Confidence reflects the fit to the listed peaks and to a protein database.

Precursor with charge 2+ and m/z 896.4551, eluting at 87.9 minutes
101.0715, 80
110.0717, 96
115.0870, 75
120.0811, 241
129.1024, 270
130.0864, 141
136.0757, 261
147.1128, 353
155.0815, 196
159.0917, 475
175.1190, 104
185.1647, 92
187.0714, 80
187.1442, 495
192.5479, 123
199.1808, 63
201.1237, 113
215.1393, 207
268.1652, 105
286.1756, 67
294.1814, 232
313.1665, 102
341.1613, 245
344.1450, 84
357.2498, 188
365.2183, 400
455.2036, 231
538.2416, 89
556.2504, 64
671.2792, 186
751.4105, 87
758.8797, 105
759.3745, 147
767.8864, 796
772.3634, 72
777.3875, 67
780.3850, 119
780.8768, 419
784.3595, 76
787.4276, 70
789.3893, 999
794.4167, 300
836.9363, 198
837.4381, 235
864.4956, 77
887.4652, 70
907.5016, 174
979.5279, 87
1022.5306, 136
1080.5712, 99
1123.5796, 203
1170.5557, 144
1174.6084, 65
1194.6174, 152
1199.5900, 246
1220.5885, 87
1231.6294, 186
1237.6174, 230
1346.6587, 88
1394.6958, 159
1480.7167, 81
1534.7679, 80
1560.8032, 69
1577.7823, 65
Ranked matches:
1) TLPGWNTDISN[+0.9840]ARAFK | 0.98
Modified residues: deamidation on N11 | Elemental formula: C80H122N22O25 | Calculated monoisotopic mass: 1790.8951 Da | Mass error: +0.3 ppm | Explained intensity: 59% | Taxon: Homo sapiens | Neutral mass: 1790.896 Da | Residues the ladder does not order: T1-L2, G4-W5, S10-R13
Assigned peaks:
ion	m/z
immonium F	120.08
y1-H2O	129.10
y1-NH3	130.09
y1	147.11
internal-PG	155.08
immonium W	159.09
internal-N[+0.9840]A	187.07
a2	187.14
internal-IS	201.12
b2	215.14
internal-LPG	268.17
y2	294.18
internal-PGW	341.16
y3	365.22
internal-PGWN	455.20
internal-PGWNT	556.25
internal-PGWNTD	671.28
y7-NH3	777.39
y14-H2O^2	780.39
y14-NH3^2	780.88
y14^2	789.39
y7	794.42
y8	907.50
y9	1022.53
y10	1123.58
y11-NH3	1220.59
y11	1237.62
y13	1480.72
y14	1577.78

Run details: Sample: Homo sapiens. Conditions of this sample: material: saliva; clinical group: healthy; fraction: 8. Protein cleavage by trypsin. The fragmentation method was HCD.